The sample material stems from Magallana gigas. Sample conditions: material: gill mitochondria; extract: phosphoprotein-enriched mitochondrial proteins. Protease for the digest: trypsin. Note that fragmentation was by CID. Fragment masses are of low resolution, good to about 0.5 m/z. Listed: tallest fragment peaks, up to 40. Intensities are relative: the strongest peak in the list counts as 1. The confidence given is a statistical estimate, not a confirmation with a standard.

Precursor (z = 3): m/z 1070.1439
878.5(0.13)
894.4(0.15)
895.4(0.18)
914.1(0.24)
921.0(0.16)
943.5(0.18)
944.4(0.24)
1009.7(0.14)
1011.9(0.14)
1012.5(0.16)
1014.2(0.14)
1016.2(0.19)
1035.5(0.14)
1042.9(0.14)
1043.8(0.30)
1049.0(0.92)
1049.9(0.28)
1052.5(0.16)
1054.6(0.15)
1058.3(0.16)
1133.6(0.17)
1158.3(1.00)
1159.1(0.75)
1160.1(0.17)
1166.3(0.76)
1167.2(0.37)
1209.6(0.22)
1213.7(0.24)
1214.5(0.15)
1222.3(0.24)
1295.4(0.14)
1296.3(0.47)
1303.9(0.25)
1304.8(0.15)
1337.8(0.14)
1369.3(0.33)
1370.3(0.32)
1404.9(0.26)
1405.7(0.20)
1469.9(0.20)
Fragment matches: 894.4 b7; 943.5 y8; 1054.6 y9-H2O; 1133.6 b20^2; 1158.3 y21^2; 1209.6 y10; 1222.3 y22^2; 1369.3 y24^2; 1404.9 y25^2
Assignment: C(pam)PEAM(ox)FQPSFLGMESSGIHETSYNSIMK (doubtful); alternatively C(pam)PEAMFQPSFLGM(ox)ESSGIHETSYNSIMK (doubtful)
Positional isomers that this scan does not fully resolve.
Observed mass: 3207.410 Da